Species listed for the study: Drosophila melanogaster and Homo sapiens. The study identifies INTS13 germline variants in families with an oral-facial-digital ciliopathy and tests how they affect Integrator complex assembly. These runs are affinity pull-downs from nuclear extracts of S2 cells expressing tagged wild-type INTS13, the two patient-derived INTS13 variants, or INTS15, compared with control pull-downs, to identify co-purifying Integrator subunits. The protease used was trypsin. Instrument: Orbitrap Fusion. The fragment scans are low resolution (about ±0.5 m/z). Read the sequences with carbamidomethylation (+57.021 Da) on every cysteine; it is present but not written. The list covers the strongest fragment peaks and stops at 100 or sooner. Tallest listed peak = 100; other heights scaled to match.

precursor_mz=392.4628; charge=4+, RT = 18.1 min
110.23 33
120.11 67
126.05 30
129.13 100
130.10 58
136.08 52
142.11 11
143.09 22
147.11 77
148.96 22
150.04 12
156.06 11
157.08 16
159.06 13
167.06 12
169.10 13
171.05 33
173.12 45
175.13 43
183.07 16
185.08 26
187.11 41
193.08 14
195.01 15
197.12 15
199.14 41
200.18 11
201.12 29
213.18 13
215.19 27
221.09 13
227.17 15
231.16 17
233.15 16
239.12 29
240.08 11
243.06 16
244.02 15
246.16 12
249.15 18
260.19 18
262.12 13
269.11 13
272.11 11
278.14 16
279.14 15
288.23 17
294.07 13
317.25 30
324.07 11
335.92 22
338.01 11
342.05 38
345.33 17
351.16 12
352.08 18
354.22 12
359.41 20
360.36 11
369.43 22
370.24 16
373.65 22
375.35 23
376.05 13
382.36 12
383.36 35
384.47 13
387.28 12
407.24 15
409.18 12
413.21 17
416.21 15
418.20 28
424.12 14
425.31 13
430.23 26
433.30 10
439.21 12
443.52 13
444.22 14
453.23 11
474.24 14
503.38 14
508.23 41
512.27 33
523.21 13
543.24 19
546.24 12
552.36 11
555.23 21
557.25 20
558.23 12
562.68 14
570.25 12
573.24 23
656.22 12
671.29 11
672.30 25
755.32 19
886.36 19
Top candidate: ESLLTHMTVHTGIK
Est. probability: 0.99
Modified residues: none
Share of listed intensity explained: 22%
Bond coverage: 8 of 13
Protein: Zinc finger 30C (zf30C, O44122)
Residues: 643-656
Organism: Drosophila melanogaster
Observed mass: 1565.822 Da
Order taken from the database: E1-T5, T8-V9
Labelled peaks:
mz,ion
110.23,imm H
129.13,y1-H2O
147.11,y1
199.14,b2-H2O
260.19,y2
317.25,y3
342.05,y9+++
418.20,y4
512.27,y9++
555.23,y5
755.32,y7
886.36,y8